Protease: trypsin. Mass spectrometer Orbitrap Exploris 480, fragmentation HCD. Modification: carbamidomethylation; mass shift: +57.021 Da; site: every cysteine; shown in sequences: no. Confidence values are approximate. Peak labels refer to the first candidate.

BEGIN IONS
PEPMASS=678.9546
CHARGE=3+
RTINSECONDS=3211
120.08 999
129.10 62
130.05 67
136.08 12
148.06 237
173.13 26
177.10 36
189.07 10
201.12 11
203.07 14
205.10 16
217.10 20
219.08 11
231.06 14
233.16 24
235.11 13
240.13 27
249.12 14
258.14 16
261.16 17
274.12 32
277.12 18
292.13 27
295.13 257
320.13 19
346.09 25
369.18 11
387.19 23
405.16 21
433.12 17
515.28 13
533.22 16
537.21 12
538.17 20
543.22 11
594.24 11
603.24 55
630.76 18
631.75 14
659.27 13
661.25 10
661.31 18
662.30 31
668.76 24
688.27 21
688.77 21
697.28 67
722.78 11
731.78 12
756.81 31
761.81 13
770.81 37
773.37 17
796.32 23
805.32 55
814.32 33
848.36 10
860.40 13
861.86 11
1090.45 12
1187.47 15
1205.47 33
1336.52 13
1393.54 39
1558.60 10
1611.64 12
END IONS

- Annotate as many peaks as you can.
  120.08 Imm-F | 130.05 y1-H2O | 148.06 y1 | 173.13 internal SL-CO | 177.10 internal GF-CO | 189.07 internal MG | 201.12 internal SL | 203.07 internal SD | 205.10 internal GF | 217.10 internal FS-H2O | 231.06 internal DD | 233.16 internal LF-CO | 235.11 internal FS | 240.13 b2-H2O | 258.14 b2 | 261.16 internal LF | 274.12 internal GFS-H2O | 277.12 y2-H2O | 292.13 internal GFS | 295.13 y2 | 346.09 internal DDD | 369.18 b3-H2O | 387.19 b3 | 433.12 internal SDDD | 515.28 b4 | 537.21 b9-NH3++ | 594.24 b10-H2O++ | 603.24 b10++ | 668.76 b11++ | 688.27 b12-H2O++ | 688.77 b12-H2O++ 13C | 697.28 b12++ | 761.81 b13-H2O++ | 770.81 b13++ | 773.37 b6 | 805.32 b14-H2O++ | 814.32 b14++ | 860.40 b7 | 861.86 b15-H2O++ | 1090.45 b9 | 1187.47 b10-H2O | 1205.47 b10 | 1336.52 b11 | 1393.54 b12

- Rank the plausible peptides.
  KEEKEESDDDMGFSLFE [high]

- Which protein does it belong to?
  Uncharacterized protein (HID58_010362, A0ABQ8DV83, Brassica napus), residues 98 to 114; it is shared, with other genes numbering 8.